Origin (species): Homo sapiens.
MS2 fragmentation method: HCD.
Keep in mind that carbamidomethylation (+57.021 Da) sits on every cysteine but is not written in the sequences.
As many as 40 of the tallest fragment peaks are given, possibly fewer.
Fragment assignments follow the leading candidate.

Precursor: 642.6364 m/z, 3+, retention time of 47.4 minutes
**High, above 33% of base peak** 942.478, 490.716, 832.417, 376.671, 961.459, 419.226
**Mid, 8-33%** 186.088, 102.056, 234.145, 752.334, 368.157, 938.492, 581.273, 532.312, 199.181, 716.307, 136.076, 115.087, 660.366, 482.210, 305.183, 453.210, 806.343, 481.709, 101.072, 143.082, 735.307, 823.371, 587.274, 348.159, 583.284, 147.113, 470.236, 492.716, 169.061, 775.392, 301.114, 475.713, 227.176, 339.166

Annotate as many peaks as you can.
  101.072 Q immonium
  102.056 E immonium
  115.087 a2
  143.082 b2
  147.113 y1
  234.145 y2
  301.114 internal-GDQ
  305.183 y3
  339.166 internal-PPSG
  419.226 y4
  453.210 internal-PPSGN
  532.312 y5
  581.273 internal-PPSGNQ
  660.366 y6
  775.392 y7
  832.417 y8
  961.459 y9

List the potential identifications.
AAPPSGNQNGAEGDQINASK
Confidence: very high

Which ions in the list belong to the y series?
y1, y2, y3, y4, y5, y6, y7, y8 and y9.

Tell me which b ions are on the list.
b2.

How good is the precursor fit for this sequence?
The theoretical m/z is 642.6364, which gives an error of -0.1 ppm.